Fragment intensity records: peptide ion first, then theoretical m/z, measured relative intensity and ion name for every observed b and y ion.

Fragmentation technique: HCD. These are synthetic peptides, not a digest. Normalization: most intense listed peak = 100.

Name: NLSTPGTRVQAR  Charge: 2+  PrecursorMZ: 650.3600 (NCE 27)
175.12   73 <y1>
228.13   100 <b2>
246.16   13 <y2>
315.17   14 <b3>
442.76   69 <y8^2+>
473.28   18 <y4>
493.28   21 <y9^2+>
536.80   27 <y10^2+>
593.34   12 <y11^2+>
827.44   33 <b8>
884.51   20 <y8>
1072.59   16 <y10>
1125.60   66 <b11>

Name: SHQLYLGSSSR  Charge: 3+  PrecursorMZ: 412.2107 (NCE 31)
175.12   21 <y1>
218.61   1 <y4^2+>
225.10   22 <b2>
262.15   6 <y2>
349.18   19 <y3>
353.16   38 <b3>
436.22   21 <y4>
466.24   52 <b4>
493.24   100 <y5>
606.32   24 <y6>
629.30   28 <b5>
799.41   1 <b7>

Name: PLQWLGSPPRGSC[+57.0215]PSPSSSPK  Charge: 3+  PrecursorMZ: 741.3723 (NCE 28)
147.11   10 <y1>
211.14   39 <b2>
244.17   28 <y2>
331.20   4 <y3>
339.20   81 <b3>
525.28   24 <b4>
602.31   9 <y6>
638.37   18 <b5>
672.32   5 <y13^2+>
720.85   42 <y14^2+>
764.36   12 <y15^2+>
782.42   7 <b7>
786.40   7 <y8>
792.88   100 <y16^2+>
849.42   49 <y17^2+>
942.46   50 <y18^2+>
1006.49   21 <y19^2+>

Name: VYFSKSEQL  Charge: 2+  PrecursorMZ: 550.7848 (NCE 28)
132.10   7 <y1>
260.16   4 <y2>
263.14   50 <b2>
389.20   1 <y3>
410.21   3 <b3>
419.72   2 <y7^2+>
421.21   1 <b7^2+>
476.24   2 <y4>
485.24   1 <b8^2+>
497.24   1 <b4>
501.25   3 <y8^2+>
604.33   9 <y5>
625.33   1 <b5>
691.36   31 <y6>
712.37   1 <b6>
838.43   100 <y7>
841.41   3 <b7>
969.47   4 <b8>
1001.49   17 <y8>

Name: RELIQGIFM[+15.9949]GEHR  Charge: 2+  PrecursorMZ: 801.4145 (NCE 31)
175.12   85 <y1>
286.15   5 <b2>
312.18   100 <y2>
399.24   5 <b3>
498.24   5 <y4>
512.32   5 <b4>
714.36   7 <b12^2+>
723.36   6 <y12^2+>
810.48   7 <b7>
957.55   8 <b8>
962.45   6 <y8>
1090.51   4 <y9>
1290.65   27 <b11>
1427.71   18 <b12>
1445.72   6 <y12>

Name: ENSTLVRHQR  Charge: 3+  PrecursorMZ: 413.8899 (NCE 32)
175.12   40 <y1>
298.67   21 <y4^2+>
303.18   11 <y2>
348.21   60 <y5^2+>
404.75   100 <y6^2+>
440.24   18 <y3>
455.27   46 <y7^2+>
498.79   76 <y8^2+>
555.81   25 <y9^2+>

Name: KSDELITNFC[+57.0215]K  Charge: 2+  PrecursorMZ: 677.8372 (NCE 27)
147.11   27 <y1>
216.13   14 <b2>
307.14   50 <y2>
331.16   26 <b3>
454.21   22 <y3>
460.20   14 <b4>
524.77   4 <b9^2+>
568.25   26 <y4>
573.29   28 <b5>
604.78   3 <b10^2+>
686.37   54 <b6>
782.39   58 <y6>
787.42   13 <b7>
895.47   31 <y7>
901.46   21 <b8>
1024.51   28 <y8>
1048.53   24 <b9>
1139.54   41 <y9>
1208.56   22 <b10>
1226.57   100 <y10>